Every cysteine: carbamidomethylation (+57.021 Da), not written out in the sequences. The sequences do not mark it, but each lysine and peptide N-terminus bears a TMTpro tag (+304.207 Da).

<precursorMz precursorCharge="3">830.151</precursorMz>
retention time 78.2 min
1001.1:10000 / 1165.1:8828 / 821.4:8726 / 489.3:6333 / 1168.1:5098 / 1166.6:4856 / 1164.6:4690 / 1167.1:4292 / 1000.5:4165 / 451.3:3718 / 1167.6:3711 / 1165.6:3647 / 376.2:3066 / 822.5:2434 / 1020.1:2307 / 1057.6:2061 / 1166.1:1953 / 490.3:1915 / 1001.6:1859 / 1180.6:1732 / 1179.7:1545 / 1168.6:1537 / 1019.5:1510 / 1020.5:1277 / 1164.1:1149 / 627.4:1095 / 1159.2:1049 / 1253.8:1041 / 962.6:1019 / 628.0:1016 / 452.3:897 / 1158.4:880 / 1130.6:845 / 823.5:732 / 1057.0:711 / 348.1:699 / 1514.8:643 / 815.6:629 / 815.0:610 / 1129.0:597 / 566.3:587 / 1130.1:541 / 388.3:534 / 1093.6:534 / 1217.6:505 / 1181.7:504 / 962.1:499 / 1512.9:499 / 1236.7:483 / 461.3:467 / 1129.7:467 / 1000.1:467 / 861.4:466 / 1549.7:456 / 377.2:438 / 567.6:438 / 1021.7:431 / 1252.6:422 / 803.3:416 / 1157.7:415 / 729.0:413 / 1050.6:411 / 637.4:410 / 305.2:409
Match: AIPGFATSWKPSADK (confidence 99%)
PTMs: only the fixed ones | Calculated monoisotopic mass: 2487.4307 Da | Share of listed intensity explained: 43% | Cleavages seen: 9 of 14 | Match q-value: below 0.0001 | Protein: Oligopeptide ABC transporter, periplasmic oligopeptide-binding protein OppA (KY5_5861c, A0A291QGP2) | Protein positions: 106-120 | Organism: Streptomyces formicae
Annotated peaks: 451.3 (y1 +K), 566.3 (y2 +D), 637.4 (y3 +A), 821.4 (y5 +PS), 1253.8 (y6 +K), 627.4 (y6++), 1001.1 (y13++), 1057.6 (y14++ +I), 376.2 (b1 +A), 489.3 (b2 +I), 861.4 (b6), 962.6 (b7 +T), 962.1 (b13++), 1020.1 (b14++ +D), 803.3 (y5-H2O), 1236.7 (y6-NH3), 1217.6 (b9-H2O), 348.1 (a1), 461.3 (a2), 377.2 (b1 isotope), 452.3 (y1 isotope), 490.3 (b2 isotope), 822.5 (y5 isotope)

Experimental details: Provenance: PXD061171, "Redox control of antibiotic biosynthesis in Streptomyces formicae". The biological material was derived from Streptomyces formicae. The sample: material: whole-cell biomass; medium: SFM agar; time: 5 days growth. Protease for the digest: trypsin. Spectra from Orbitrap Eclipse, fragmentation method CID. MS2 resolution: low (0.5 m/z tolerance).